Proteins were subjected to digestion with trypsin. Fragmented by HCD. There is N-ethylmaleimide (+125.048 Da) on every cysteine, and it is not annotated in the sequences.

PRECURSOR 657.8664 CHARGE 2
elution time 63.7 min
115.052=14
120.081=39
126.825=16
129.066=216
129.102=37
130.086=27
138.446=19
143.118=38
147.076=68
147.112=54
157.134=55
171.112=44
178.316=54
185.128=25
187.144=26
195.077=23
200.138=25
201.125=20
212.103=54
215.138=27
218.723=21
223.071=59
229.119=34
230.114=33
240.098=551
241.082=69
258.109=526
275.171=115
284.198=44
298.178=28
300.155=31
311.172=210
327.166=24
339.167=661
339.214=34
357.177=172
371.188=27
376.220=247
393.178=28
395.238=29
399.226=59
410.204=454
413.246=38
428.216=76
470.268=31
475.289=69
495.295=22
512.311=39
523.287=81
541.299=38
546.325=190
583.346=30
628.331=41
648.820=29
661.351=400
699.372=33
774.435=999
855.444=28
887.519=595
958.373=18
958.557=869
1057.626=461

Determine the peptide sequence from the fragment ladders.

Precursor m/z 657.8664 at 2+ works out to 1313.718 Da neutral mass.

Reading from the C-terminal end, the y series starts at water plus a proton (19.018):
y1 147.112: +128.094 = K
y ion 275.171: +128.059 = possibly Q, or A + G (order not shown)
y ion 376.220: +101.049 = T
y ion 475.289: +99.069 = V
y ion 546.325: +71.036 = A
y ion 661.351: +115.026 = D
y ion 774.435: +113.084 = L/I
y ion 887.519: +113.084 = L/I
y ion 958.557: +71.038 = A
y ion 1057.626: +99.069 = V
The whole peptide (MH+) lies 257.10 above the last y ion, matching possibly A + W, or E + Q (order not shown)

b ions read from the N-terminal end; the starting point is a proton (1.007):
b2 258.109: +257.102 = possibly A + W, or E + Q (order not shown)
b3 357.177: +99.068 = V
b4 428.216: +71.039 = A
b5 541.299: +113.083 = L/I

So far the sequence reads [gap 257.102]VALLDAVT[gap 128.059]K, with masses in place of the unread parts. Leu and Ile weigh the same, so both are written L.

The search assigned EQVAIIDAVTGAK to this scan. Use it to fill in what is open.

257.102: EQ, 257.101 by calculation
128.059: GA, 128.059 by calculation
Calculated mass 1313.719 Da; observed 1313.718 Da.

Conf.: secure, 99%
Peak annotations: 129.066 int GA, 129.102 y1-18, 130.086 y1-17, 143.118 int VA-28, 147.112 y1, 157.134 int AI-28, 171.112 int VA, 185.128 int AI, 200.138 y2-18, 201.125 y2-17, 229.119 int ID, 230.114 a2, 240.098 b2-18, 241.082 b2-17, 258.109 b2, 275.171 y3, 284.198 int VAI, 300.155 int IDA, 339.167 b3-18, 357.177 b3, 376.220 y4, 399.226 int IDAV, 410.204 b4-18, 428.216 b4, 475.289 y5, 523.287 b5-18, 541.299 b5, 546.325 y6, 661.351 y7, 774.435 y8, 887.519 y9, 958.557 y10, 1057.626 y11